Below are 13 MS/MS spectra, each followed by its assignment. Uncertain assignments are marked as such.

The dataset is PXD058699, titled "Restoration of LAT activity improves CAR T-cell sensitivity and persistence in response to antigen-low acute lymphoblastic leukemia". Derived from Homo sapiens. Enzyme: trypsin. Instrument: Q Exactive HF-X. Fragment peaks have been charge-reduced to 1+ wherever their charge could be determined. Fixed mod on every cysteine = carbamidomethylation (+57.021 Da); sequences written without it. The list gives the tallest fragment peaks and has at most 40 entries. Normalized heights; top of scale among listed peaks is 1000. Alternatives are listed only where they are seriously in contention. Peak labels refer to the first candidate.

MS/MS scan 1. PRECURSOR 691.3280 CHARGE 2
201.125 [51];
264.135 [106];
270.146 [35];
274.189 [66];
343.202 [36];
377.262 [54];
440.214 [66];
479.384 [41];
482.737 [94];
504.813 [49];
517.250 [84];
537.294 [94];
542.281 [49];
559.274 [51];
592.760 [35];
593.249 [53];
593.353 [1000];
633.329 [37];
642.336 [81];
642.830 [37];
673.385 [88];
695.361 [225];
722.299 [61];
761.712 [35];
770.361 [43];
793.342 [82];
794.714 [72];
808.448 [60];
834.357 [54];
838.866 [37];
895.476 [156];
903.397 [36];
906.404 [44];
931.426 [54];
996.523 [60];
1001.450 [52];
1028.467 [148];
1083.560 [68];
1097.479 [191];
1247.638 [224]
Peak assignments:
201.125  b2
270.146  b3-H2O
274.189  y2
537.294  y5-H3PO4
542.281  y11-H3PO4^2
642.336  precursor-H3PO4^2
695.361  y7-H3PO4
722.299  y6
793.342  y7
808.448  y8-H3PO4
895.476  y9-H3PO4
906.404  y8
996.523  y10-H3PO4
1083.560  y11-H3PO4
Peptide: LSSTSLASGHS(ph)VR
How sure: 0.85
Also possible: LSSTSLAS(ph)GHSVR 0.10
Molecular formula: C53H93N18O23P; Bond coverage: 5 of 12; Taxon: Homo sapiens

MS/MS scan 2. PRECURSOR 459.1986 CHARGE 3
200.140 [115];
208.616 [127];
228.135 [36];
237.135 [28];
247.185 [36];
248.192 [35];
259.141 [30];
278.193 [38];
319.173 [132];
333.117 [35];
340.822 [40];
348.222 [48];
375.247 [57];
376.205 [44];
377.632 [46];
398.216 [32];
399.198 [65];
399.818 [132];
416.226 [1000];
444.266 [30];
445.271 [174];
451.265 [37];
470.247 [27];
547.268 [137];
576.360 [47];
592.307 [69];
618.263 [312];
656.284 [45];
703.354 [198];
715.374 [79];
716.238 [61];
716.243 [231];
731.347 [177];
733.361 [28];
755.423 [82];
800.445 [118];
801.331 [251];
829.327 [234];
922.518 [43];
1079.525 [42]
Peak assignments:
208.616  y4^2
319.173  y3
398.216  y4-H2O
399.198  y4-NH3
416.226  y4
547.268  y5
618.263  b5-H3PO4
716.238  b5
731.347  b6-H3PO4
801.331  a6
829.327  b6
Peptide: YNRS(ph)DIMPSGR
How sure: 0.90
Molecular formula: C53H87N18O21PS; Bond coverage: 4 of 10; Taxon: Homo sapiens

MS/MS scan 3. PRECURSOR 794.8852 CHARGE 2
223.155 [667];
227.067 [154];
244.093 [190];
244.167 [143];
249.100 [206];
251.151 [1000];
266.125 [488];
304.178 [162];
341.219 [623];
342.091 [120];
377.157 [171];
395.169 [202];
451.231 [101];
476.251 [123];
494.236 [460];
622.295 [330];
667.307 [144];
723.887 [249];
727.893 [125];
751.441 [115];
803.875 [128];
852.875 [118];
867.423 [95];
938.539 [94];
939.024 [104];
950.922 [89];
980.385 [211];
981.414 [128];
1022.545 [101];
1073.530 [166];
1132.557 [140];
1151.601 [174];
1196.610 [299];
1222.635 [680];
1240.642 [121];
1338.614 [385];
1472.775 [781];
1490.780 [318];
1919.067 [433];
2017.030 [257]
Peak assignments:
223.155  a2
244.167  y2
251.151  b2
304.178  b3-H2O
341.219  y3
451.231  b4
667.307  b6
867.423  b8
1240.642  y12-H3PO4
1338.614  y12
Peptide: HLAESESLLTS(ph)PPK
How sure: 0.70
Also possible: HLAESESLLT(ph)SPPK 0.20
Taxon: Homo sapiens

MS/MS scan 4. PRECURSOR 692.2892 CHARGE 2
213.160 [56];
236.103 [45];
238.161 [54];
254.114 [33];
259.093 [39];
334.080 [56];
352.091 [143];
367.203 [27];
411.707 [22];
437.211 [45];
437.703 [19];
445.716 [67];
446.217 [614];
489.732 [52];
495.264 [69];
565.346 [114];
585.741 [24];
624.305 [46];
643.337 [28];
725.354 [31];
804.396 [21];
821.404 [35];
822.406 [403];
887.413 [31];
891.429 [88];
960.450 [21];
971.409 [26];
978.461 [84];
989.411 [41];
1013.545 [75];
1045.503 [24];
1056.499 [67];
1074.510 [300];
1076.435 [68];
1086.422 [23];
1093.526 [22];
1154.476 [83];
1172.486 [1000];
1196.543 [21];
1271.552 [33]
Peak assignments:
565.346  y5
Peptide: APQT(ph)SSS(ph)PPPVR
How sure: 0.20
Also possible: APQTS(ph)SS(ph)PPPVR 0.20; APQTSS(ph)S(ph)PPPVR 0.10

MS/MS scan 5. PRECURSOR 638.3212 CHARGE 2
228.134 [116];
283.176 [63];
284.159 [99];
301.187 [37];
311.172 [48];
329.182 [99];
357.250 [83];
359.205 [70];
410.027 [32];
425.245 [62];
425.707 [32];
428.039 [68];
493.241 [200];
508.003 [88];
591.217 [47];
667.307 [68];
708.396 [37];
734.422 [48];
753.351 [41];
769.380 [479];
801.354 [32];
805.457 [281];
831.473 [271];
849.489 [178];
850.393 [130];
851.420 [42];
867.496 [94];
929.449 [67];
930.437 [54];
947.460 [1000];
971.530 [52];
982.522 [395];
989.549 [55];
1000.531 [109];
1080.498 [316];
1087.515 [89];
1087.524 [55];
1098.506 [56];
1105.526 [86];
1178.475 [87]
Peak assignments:
228.134  b3
301.187  a4
311.172  b4-H2O
329.182  b4
357.250  y3
425.245  y8-H3PO4^2
425.707  y7^2
591.217  int PPNTT(ph)
753.351  y6
849.489  y8-H3PO4
929.449  y8-H2O
930.437  y8-NH3
947.460  y8
1087.515  y10-H2O
1105.526  y10
Peptide: GIGTPPNTT(ph)PIK
How sure: 0.75
Also possible: GIGTPPNT(ph)TPIK 0.20
Taxon: Homo sapiens

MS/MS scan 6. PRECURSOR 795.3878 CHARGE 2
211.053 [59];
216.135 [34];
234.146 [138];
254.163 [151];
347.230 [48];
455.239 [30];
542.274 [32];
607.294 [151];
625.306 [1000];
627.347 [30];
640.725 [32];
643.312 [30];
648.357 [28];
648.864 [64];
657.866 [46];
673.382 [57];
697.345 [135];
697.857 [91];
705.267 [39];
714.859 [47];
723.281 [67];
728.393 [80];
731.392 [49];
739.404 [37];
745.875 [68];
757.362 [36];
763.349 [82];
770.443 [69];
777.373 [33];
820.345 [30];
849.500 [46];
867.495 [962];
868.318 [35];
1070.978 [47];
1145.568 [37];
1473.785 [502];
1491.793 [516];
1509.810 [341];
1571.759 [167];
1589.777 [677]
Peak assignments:
216.135  y2-H2O
234.146  y2
254.163  b2
347.230  y3
455.239  b4
542.274  b5
625.306  y11^2
673.382  y6
705.267  b6-H2O
723.281  b6
770.443  y7
820.345  b7
849.500  y8-H2O
867.495  y8
1145.568  b11-H3PO4
1589.777  precursor
Peptide: RPSNST(ph)PPPTQLSK
How sure: 0.70
Also possible: RPS(ph)NSTPPPTQLSK 0.25
Taxon: Homo sapiens

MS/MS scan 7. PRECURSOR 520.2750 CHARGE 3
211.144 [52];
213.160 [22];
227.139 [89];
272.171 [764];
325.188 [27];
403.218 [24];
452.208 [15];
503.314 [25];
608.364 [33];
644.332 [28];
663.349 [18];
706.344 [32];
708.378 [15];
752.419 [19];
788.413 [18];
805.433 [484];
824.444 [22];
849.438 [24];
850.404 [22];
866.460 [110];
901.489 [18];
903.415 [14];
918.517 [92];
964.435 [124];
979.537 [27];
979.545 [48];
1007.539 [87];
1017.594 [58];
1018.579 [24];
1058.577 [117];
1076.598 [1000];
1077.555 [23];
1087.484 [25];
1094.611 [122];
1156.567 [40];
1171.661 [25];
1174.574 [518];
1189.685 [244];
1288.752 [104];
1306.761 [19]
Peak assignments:
211.144  int IP
213.160  int VI
272.171  y2
325.188  int PIN
608.364  y5-H3PO4
644.332  b12^2
706.344  y5
752.419  y7-H3PO4
850.404  y7
866.460  y8-H3PO4
964.435  y8
979.545  y9-H3PO4
1076.598  y10-H3PO4
1156.567  y10-H2O
1174.574  y10
1189.685  b12-H3PO4
1288.752  y12-H3PO4
Peptide: TAVIPINGSPRT(ph)PR
How sure: 0.95
Molecular formula: C64H112N21O22P; Bond coverage: 5 of 13; Taxon: Homo sapiens

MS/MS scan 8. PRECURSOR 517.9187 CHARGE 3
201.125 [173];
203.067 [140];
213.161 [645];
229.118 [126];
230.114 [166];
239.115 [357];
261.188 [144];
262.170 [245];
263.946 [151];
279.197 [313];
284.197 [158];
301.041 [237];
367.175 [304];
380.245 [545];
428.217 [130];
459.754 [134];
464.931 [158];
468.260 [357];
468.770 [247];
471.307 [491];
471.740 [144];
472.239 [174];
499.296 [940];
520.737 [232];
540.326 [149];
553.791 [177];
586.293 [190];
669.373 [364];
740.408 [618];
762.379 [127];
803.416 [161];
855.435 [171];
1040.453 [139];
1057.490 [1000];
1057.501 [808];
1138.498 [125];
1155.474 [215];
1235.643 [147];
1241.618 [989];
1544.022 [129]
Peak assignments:
201.125  int ID-CO
203.067  int DS
213.161  b2
229.118  int ID
284.197  b3
471.307  y4
471.740  y9-H3PO4^2
540.326  y5-H3PO4
669.373  y6-H3PO4
740.408  y7-H3PO4
855.435  y8-H3PO4
1040.453  y9
1057.490  y10-H3PO4
1155.474  y10
1241.618  y12-H3PO4
Peptide: VIAIDSDAES(ph)PAKR
How sure: 0.99
Molecular formula: C62H107N18O26P; Bond coverage: 5 of 13; Taxon: Homo sapiens

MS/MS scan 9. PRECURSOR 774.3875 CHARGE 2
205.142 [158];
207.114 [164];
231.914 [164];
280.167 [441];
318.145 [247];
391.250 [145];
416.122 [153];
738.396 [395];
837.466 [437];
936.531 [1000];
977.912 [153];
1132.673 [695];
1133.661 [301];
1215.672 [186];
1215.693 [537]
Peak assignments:
207.114  a2
318.145  b3-H3PO4
416.122  b3
738.396  y5
837.466  y6
936.531  y7
1132.673  y9
1215.693  y10-H3PO4
Peptide: AYT(ph)PVVVTLWYR
How sure: 0.90
Molecular formula: C72H107N16O20P; Bond coverage: 4 of 11; Taxon: Homo sapiens

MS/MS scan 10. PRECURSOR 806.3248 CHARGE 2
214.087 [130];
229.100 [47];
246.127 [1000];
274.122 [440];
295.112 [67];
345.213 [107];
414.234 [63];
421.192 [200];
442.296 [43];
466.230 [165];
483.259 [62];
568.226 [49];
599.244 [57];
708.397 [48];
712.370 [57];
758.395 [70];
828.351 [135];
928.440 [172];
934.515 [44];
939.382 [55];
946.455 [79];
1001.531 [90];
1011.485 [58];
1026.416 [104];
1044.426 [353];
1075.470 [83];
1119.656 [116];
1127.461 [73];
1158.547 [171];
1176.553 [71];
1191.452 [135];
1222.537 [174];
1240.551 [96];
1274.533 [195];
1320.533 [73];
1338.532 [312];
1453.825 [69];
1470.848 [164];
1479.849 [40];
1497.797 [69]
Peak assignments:
246.127  a2
274.122  b2
295.112  int FM(ox)
345.213  y3
414.234  y4-H3PO4
421.192  b3
568.226  b4
599.244  y5
828.351  y7
939.382  y8-H2O
946.455  y9-H3PO4
1026.416  y9-H2O
1044.426  y9
1127.461  y10-CH4SO
1191.452  y10
1240.551  y11-H3PO4
1274.533  y11-CH4SO
1338.532  y11
Peptide: CIFM(ox)SETQSS(ph)PTK
How sure: 0.90
Also possible: CIFM(ox)SETQS(ph)SPTK 0.05
Molecular formula: C63H103N16O27PS2; Bond coverage: 6 of 12; Taxon: Homo sapiens

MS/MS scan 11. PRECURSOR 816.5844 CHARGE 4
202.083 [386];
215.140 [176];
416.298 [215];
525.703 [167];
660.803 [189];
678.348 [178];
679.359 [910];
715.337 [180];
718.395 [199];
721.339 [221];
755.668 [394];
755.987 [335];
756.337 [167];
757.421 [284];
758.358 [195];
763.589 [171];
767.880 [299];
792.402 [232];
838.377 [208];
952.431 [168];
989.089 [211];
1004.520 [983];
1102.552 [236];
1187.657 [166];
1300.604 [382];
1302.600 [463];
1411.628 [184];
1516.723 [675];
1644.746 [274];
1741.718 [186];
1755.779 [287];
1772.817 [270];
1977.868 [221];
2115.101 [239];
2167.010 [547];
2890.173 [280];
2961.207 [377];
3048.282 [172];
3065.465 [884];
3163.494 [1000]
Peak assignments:
202.083  b2
416.298  y3
715.337  y13-H3PO4^2
757.421  y6
1102.552  y10
1300.604  y12-H3PO4
1741.718  y15
2890.173  y25
2961.207  y26
Peptide: SNTACDGDKESEVEDVET(ph)DSGNSPEDLRK
How sure: 0.65
Also possible: SNTACDGDKESEVEDVETDSGNS(ph)PEDLRK 0.15; SNTACDGDKESEVEDVETDS(ph)GNSPEDLRK 0.05
Taxon: Homo sapiens

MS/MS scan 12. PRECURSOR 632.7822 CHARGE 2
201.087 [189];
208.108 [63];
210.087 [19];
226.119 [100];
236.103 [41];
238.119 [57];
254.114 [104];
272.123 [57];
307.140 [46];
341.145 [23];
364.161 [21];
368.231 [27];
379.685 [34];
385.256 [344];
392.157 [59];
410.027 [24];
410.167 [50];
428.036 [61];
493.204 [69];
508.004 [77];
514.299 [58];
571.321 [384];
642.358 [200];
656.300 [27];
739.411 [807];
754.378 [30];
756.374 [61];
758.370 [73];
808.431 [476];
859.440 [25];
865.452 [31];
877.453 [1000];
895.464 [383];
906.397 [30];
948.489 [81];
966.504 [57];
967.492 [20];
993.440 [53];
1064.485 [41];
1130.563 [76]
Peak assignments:
201.087  b2
226.119  int PAG
254.114  b3-H2O
272.123  b3
341.145  b4-H2O
368.231  y3-NH3
385.256  y3
514.299  y4
571.321  y5
642.358  y6
739.411  y7
808.431  y8-H3PO4
895.464  y9-H3PO4
966.504  y10-H3PO4
993.440  y9
1064.485  y10
Peptide: EAASS(ph)PAGEPLR
How sure: 0.99
Molecular formula: C49H82N15O22P; Bond coverage: 7 of 11; Taxon: Homo sapiens

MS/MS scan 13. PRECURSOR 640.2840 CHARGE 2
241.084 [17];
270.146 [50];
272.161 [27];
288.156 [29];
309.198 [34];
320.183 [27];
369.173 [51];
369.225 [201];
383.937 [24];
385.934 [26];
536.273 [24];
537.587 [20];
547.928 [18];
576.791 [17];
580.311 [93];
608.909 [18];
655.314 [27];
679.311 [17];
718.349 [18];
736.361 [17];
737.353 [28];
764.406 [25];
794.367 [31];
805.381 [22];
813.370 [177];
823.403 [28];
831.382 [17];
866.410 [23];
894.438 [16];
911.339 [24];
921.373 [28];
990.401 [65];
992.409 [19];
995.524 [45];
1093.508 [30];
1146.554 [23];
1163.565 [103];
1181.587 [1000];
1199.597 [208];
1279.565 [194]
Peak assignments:
272.161  a3
369.225  y3
813.370  b7-H3PO4
911.339  b7
990.401  b8-H2O
995.524  y8-H3PO4
1093.508  y8
1279.565  precursor
Peptide: GELQCRS(ph)PPR
How sure: 0.60